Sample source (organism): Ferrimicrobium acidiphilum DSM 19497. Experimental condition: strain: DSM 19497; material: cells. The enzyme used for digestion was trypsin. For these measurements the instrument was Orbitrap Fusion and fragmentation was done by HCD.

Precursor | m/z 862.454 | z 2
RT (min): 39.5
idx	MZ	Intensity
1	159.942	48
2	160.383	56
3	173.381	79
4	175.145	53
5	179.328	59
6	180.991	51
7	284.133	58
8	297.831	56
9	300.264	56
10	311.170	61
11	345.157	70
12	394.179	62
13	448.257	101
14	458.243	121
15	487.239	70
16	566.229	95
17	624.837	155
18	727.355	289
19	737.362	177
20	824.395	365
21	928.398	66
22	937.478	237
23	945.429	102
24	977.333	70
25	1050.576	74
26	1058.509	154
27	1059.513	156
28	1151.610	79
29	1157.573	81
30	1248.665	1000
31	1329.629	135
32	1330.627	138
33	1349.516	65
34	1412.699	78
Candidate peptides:
- AFGSLPTLISPSSYQR, 90%
Explained intensity: 49%; Cleavages seen: 5 of 15; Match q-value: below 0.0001; Source protein: Aminopeptidase (pepN, A0A0D8FXE1); Species: Ferrimicrobium acidiphilum; Measured neutral mass: 1722.893 Da; Termini: one end was not made by the enzyme; Stretches of unproven order: A1-L5, T7-L8, P11-R16
Matched peaks:
345.157,b4-H2O
458.243,b5-H2O
624.837,y11++
737.362,y6
824.395,y7
937.478,y8
1151.610,y10
1248.665,y11